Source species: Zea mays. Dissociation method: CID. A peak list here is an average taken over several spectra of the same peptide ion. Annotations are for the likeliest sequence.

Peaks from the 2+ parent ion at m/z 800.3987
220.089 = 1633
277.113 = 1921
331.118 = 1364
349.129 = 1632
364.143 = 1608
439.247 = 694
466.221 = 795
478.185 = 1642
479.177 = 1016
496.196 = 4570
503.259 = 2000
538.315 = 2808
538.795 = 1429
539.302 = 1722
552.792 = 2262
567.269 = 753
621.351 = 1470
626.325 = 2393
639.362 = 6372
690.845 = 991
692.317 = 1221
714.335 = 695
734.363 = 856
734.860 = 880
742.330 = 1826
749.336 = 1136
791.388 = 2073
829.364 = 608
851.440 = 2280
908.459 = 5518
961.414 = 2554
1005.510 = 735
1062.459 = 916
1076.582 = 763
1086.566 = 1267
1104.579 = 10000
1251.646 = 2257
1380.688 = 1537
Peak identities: 220.089: y2+, 349.129: y3+, 496.196: y4+, 692.317: y6+, 749.336: y7+, 961.414: y9+, 1062.459: y10+, 538.315: b5+, 639.362: b6+, 851.440: b8+, 908.459: b9+, 1005.510: b10+, 1104.579: b11+, 1251.646: b12+, 1380.688: b13+, 331.118: y3-H2O+, 478.185: y4-H2O+, 621.351: b6-H2O+, 1086.566: b11-H2O+, 1076.582: a11+, 791.388: parent-H2O++, 277.113: internal FE, 364.143: internal FES, 439.247: internal PVLE, 466.221: internal PDGPV
Call: VPVLETPDGPVFESN - 98%
Modified residues: none | Chemical formula: C72H110N16O25 | Calculated mass: 1598.7828 Da | Explained intensity: 77%